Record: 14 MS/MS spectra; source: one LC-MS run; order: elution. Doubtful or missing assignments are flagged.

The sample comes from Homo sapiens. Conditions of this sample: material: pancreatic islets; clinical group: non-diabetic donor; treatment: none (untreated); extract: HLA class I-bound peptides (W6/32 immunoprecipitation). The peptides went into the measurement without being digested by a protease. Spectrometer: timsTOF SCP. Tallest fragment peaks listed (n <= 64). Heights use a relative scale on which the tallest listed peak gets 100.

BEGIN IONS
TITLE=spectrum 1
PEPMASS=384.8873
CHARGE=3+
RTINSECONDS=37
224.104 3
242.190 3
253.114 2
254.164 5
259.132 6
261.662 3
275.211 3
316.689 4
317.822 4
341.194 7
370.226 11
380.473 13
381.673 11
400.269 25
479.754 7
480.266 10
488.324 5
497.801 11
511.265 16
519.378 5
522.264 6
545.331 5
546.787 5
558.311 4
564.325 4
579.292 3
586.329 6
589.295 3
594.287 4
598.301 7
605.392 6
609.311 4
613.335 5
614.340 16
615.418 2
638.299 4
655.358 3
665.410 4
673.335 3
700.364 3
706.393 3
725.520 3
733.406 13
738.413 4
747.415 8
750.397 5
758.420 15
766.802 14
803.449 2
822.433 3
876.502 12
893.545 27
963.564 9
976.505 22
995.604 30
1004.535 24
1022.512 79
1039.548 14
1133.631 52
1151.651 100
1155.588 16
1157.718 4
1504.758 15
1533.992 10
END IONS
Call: LFPYSGDKIL - fairly high, 85%
Cleavages seen: 5 of 9; Neutral mass: 1151.640 Da
Labelled peaks: y4 at 488.324 | y5 at 545.331 | y6++ at 316.689 | y9 at 1039.548 | b9++ at 511.265 | y6-H2O at 614.340 | y9-NH3 at 1022.512 | b9-NH3 at 1004.535

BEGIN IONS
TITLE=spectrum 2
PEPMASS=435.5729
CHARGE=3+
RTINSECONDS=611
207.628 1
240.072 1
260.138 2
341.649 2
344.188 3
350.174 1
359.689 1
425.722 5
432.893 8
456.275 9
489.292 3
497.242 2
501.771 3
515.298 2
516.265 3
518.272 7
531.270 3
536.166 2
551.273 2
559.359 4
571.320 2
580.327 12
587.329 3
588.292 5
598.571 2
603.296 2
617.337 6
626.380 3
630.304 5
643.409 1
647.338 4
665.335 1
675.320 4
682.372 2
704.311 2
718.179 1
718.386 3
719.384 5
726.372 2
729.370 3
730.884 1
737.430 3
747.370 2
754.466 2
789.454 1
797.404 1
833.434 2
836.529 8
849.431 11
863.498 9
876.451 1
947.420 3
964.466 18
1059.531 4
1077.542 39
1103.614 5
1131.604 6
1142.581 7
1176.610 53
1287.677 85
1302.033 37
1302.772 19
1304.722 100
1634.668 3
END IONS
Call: KVIDMTGREQK - fairly high, 85%
Cleavages seen: 6 of 10; Neutral mass: 1303.697 Da
Labelled peaks: y5 at 617.337 | y6 at 718.386 | y6++ at 359.689 | y7 at 849.431 | y8 at 964.466 | y9 at 1077.542 | y10 at 1176.610 | b4 at 456.275 | b5 at 587.329 | y8-NH3 at 947.420 | y9-H2O at 1059.531 | p at 1304.722

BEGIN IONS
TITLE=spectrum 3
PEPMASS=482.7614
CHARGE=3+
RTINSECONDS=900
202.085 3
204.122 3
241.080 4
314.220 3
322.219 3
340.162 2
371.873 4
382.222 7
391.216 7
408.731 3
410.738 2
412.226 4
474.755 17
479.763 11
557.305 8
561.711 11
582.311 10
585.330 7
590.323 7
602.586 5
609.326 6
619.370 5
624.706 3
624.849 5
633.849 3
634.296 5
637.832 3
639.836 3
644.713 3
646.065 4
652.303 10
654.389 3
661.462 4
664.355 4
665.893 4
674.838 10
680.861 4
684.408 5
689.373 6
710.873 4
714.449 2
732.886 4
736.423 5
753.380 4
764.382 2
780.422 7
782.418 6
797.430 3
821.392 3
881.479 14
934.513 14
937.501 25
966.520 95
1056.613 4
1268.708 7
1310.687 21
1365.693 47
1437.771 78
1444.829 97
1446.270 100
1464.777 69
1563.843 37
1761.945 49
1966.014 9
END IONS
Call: no confident match
Neutral mass: 1445.262 Da

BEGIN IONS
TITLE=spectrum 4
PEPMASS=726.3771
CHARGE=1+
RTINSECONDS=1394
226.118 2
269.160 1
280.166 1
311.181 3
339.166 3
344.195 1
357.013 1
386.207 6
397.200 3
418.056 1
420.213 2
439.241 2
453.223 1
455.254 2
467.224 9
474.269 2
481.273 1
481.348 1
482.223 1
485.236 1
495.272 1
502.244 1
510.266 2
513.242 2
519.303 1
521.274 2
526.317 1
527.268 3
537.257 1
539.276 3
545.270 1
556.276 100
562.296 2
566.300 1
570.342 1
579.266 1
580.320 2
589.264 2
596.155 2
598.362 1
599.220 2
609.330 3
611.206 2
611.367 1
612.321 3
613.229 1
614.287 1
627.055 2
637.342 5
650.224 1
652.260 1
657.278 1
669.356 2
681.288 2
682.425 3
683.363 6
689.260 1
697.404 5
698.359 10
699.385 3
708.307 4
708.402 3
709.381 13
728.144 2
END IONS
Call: GLASGPPGA - low, 60%; alternatively LGAPGPSGA - very low, 30%
Neutral mass: 725.370 Da
Labelled peaks, taking the likeliest candidate: y6 at 485.236 | y7 at 556.276 | y8 at 669.356 | b5 at 386.207 | b7 at 580.320 | b8 at 637.342 | y3-H2O at 226.118 | y6-H2O at 467.224 | b4-H2O at 311.181 | b7-H2O at 562.296 | p-NH3 at 709.381 | int. SGPP at 339.166

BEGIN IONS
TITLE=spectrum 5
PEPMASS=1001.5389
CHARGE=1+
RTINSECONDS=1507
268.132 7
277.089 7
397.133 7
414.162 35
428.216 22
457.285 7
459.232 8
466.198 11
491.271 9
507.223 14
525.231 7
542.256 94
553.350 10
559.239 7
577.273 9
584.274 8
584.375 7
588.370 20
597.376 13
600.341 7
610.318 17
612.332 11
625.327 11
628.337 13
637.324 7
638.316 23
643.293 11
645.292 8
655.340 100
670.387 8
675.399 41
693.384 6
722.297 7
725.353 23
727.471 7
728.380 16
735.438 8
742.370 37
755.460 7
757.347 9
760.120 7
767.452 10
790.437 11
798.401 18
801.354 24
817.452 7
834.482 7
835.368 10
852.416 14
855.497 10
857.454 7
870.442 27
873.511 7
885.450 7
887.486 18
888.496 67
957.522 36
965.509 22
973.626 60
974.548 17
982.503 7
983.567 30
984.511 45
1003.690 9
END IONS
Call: NPDSKLSQL - high, 98%
Cleavages seen: 8 of 8; Neutral mass: 1000.532 Da
Labelled peaks: y5 at 588.370 | y6 at 675.399 | y7 at 790.437 | y8 at 887.486 | b4 at 414.162 | b5 at 542.256 | b6 at 655.340 | b7 at 742.370 | b8 at 870.442 | b4-NH3 at 397.133 | b5-NH3 at 525.231 | b6-H2O at 637.324 | b6-NH3 at 638.316 | b7-NH3 at 725.353 | b8-H2O at 852.416 | p-NH3 at 984.511 | int. PDSK at 428.216 | int. PDSKLS at 628.337

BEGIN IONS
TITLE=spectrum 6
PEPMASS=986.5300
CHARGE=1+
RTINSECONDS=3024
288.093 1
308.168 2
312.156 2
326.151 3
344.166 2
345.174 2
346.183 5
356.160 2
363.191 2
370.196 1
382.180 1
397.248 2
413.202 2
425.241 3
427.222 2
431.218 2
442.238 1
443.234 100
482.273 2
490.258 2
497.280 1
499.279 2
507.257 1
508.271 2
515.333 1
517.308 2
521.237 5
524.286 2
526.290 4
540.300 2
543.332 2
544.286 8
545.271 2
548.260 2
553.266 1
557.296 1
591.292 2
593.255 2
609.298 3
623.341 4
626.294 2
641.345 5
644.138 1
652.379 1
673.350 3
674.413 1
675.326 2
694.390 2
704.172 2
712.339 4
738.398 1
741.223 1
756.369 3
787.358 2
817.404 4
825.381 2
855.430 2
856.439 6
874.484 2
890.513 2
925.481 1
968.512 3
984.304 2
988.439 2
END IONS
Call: TIVETPPMV - fairly high, 85%
Cleavages seen: 4 of 8; Neutral mass: 985.523 Da
Labelled peaks: y3 at 346.183 | b4 at 443.234 | b5 at 544.286 | b6 at 641.345 | b7 at 738.398 | b4-H2O at 425.241 | b5-H2O at 526.290 | b6-H2O at 623.341 | p-H2O at 968.512 | int. PPM at 326.151 | int. VETP at 427.222

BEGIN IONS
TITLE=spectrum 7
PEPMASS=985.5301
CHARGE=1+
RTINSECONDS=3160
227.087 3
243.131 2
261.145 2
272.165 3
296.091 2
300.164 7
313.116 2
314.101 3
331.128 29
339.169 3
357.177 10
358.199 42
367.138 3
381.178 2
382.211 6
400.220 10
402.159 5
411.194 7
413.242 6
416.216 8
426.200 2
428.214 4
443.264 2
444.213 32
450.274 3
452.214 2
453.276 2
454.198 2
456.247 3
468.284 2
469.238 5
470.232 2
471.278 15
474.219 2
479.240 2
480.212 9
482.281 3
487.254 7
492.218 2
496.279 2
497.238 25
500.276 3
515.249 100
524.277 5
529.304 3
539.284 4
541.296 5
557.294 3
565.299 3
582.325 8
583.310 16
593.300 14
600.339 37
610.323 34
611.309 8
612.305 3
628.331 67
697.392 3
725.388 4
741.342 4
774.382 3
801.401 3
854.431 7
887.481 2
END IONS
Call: ALSQDIPEI - high, 98%
Cleavages seen: 7 of 8; Neutral mass: 984.523 Da
Labelled peaks: y2 at 261.145 | y3 at 358.199 | y4 at 471.278 | y7 at 801.401 | b3 at 272.165 | b4 at 400.220 | b5 at 515.249 | b6 at 628.331 | b7 at 725.388 | b8 at 854.431 | y2-H2O at 243.131 | y4-H2O at 453.276 | b4-H2O at 382.211 | b5-H2O at 497.238 | b6-H2O at 610.323 | b6-NH3 at 611.309 | a5 at 487.254 | a6 at 600.339 | a7 at 697.392 | int. SQD-H2O at 313.116 | int. SQD at 331.128 | int. QDI at 357.177 | int. LSQD at 444.213 | b6-NH3 iso1 at 612.305

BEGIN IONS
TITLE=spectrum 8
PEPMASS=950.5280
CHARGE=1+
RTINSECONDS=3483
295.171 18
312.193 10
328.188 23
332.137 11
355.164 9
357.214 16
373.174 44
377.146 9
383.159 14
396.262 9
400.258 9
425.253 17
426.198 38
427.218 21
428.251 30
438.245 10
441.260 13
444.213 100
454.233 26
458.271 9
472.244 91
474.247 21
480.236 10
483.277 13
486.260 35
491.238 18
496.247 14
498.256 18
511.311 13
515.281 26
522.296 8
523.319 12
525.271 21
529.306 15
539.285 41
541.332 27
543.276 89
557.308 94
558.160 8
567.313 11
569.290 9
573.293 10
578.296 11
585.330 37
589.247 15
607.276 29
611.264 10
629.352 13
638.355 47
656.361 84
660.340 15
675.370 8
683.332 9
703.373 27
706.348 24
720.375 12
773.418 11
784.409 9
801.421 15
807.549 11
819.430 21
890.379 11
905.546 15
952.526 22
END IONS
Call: VLDSGLAYI - fairly high, 95%
Cleavages seen: 5 of 8; Neutral mass: 949.521 Da
Labelled peaks: y2 at 295.171 | b3 at 328.188 | b5 at 472.244 | b6 at 585.330 | b7 at 656.361 | b8 at 819.430 | y7-H2O at 720.375 | b5-H2O at 454.233 | b6-H2O at 567.313 | b7-H2O at 638.355 | b8-H2O at 801.421 | int. LDSG at 373.174

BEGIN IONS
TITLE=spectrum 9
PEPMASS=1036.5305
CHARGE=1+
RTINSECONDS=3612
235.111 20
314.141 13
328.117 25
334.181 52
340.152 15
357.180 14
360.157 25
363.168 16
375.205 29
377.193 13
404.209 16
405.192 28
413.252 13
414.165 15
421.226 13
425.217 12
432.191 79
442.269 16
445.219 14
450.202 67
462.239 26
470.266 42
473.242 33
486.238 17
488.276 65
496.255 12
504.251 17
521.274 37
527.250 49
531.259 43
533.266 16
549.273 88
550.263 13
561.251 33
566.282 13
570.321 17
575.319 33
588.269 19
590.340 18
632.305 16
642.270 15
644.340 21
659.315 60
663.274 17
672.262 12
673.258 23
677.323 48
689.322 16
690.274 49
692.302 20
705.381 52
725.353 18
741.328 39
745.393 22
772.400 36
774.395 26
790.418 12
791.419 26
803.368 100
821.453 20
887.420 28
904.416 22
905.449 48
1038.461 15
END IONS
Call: SQSFVQLDL - fairly high, 95%
Cleavages seen: 6 of 8; Neutral mass: 1035.523 Da
Labelled peaks: y4 at 488.276 | y7 at 821.453 | b4 at 450.202 | b5 at 549.273 | b6 at 677.323 | b7 at 790.418 | b8 at 905.449 | y4-H2O at 470.266 | y5-NH3 at 570.321 | b4-H2O at 432.191 | b5-H2O at 531.259 | b6-H2O at 659.315 | b7-H2O at 772.400 | b8-H2O at 887.420 | a5 at 521.274 | int. SFV at 334.181 | int. QLD at 357.180 | int. QSF at 363.168 | int. FVQ at 375.205 | int. QSFV at 462.239

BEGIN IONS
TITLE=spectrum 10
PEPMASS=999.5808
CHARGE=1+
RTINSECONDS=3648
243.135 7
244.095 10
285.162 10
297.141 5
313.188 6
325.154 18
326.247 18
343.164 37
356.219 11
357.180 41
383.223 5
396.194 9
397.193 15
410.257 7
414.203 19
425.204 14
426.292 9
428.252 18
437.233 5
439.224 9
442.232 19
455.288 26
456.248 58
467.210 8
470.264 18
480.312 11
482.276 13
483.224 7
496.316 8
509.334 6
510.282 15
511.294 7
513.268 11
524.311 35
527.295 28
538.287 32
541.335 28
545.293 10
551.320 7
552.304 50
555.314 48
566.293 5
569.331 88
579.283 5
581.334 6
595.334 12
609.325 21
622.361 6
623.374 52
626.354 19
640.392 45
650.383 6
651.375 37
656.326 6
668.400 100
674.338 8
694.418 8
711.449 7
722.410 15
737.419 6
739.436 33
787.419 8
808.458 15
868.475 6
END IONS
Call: NLDLAVLEL - low, 60%; alternatively VLEINGIEI - very low, 25%
Neutral mass: 998.574 Da
Labelled peaks, taking the likeliest candidate: b3 at 343.164 | b4 at 456.248 | b5 at 527.295 | b6 at 626.354 | b7 at 739.436 | b8 at 868.475 | y2-H2O at 243.135 | y3-H2O at 356.219 | y4-H2O at 455.288 | b4-NH3 at 439.224 | b6-NH3 at 609.325 | b7-NH3 at 722.410 | a4 at 428.252 | a7 at 711.449

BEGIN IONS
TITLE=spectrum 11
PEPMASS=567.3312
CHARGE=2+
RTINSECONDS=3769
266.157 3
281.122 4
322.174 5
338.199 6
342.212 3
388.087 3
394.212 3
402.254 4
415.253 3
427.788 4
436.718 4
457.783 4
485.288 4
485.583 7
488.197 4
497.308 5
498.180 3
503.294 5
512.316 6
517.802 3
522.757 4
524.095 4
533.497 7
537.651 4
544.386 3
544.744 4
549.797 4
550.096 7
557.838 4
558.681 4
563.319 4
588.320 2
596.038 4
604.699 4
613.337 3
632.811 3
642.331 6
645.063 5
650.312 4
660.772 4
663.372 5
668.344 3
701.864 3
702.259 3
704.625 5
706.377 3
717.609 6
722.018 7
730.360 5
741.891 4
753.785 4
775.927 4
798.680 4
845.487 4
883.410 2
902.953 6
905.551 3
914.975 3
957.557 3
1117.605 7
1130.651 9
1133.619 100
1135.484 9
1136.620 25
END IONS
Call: unidentified
Neutral mass: 1132.648 Da

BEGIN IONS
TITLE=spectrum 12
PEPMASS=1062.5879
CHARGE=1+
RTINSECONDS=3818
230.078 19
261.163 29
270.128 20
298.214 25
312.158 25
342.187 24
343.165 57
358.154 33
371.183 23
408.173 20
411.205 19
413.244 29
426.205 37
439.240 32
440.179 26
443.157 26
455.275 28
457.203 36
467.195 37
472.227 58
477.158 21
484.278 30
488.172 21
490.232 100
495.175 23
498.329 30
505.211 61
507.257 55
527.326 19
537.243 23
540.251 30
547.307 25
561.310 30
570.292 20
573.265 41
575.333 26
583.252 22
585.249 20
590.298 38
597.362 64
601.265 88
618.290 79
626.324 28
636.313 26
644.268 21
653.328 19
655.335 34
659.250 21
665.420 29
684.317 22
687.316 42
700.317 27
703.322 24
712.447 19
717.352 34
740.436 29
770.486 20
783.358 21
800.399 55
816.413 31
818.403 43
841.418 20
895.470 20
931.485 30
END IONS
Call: FLNDQVTLL - fairly high, 95%
Cleavages seen: 6 of 8; Neutral mass: 1061.581 Da
Labelled peaks: b2 at 261.163 | b4 at 490.232 | b5 at 618.290 | b6 at 717.352 | b7 at 818.403 | b8 at 931.485 | b4-H2O at 472.227 | b5-NH3 at 601.265 | b6-NH3 at 700.317 | b7-H2O at 800.399 | a5 at 590.298 | int. LND at 343.165 | int. NDQV at 457.203

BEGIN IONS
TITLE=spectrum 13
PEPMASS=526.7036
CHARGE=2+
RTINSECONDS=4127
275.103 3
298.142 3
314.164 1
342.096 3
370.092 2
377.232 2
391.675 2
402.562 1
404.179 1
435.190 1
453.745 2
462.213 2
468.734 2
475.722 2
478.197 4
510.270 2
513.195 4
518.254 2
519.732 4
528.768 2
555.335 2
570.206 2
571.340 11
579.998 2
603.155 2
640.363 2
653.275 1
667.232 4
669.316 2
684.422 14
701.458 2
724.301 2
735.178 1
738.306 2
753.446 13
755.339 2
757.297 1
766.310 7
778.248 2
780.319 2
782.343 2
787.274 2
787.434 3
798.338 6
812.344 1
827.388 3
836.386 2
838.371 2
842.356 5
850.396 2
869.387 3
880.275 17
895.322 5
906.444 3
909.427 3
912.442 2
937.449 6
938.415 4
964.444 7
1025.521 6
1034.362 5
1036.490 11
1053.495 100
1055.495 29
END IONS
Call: unidentified
Neutral mass: 1051.393 Da

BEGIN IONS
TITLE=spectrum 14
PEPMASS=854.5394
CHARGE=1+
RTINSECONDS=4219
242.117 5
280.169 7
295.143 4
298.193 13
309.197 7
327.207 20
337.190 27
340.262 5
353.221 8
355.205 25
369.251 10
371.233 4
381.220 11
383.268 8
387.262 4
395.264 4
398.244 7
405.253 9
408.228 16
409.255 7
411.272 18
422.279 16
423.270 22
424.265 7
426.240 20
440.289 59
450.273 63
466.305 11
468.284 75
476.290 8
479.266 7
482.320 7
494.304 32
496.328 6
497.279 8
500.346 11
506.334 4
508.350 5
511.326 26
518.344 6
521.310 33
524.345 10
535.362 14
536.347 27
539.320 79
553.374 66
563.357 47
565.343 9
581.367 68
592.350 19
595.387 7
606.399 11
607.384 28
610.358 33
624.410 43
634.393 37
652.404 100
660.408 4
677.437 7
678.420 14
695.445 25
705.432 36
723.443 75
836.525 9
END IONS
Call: GPSLLLAAL - medium, 80%; alternatively GSIPLALAL - very low, 15%
Neutral mass: 853.532 Da
Labelled peaks, taking the likeliest candidate: y4 at 387.262 | y5 at 500.346 | b3 at 242.117 | b5 at 468.284 | b6 at 581.367 | b7 at 652.404 | b8 at 723.443 | y4-H2O at 369.251 | b4-H2O at 337.190 | b5-H2O at 450.273 | b6-H2O at 563.357 | b7-H2O at 634.393 | b8-H2O at 705.432 | a5 at 440.289 | a6 at 553.374 | a7 at 624.410 | a8 at 695.445 | p-H2O at 836.525 | int. LLL at 340.262 | int. PSLLL at 524.345 | int. PSLLLA at 595.387